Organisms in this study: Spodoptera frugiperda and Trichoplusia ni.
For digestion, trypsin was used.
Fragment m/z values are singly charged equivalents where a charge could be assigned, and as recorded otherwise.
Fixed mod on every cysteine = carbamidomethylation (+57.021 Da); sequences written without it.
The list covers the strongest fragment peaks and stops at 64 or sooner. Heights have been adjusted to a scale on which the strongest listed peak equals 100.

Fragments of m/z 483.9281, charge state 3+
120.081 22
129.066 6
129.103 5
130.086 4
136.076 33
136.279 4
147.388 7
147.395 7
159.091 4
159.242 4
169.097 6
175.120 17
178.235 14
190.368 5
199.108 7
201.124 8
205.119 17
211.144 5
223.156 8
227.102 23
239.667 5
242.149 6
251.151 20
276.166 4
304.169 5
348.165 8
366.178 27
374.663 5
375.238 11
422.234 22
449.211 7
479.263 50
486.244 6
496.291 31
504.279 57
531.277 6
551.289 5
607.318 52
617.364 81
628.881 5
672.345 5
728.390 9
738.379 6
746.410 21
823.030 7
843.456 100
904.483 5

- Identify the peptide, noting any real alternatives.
  HIDIQPEIEVTR (99%)

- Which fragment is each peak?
  175.120 y1; 199.108 internal-PE-28; 201.124 internal-VT; 223.156 a2; 227.102 internal-PE; 242.149 internal-IQ; 251.151 b2; 276.166 y2; 304.169 b5^2; 348.165 b3-18; 366.178 b3; 375.238 y3; 422.234 y7^2; 479.263 b4; 504.279 y4; 607.318 b5; 617.364 y5; 728.390 y6-18; 746.410 y6; 843.456 y7

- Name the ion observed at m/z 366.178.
  The ion b3 gives the peak at m/z 366.178; it corresponds to the first 3 residues (HID), charge 1+.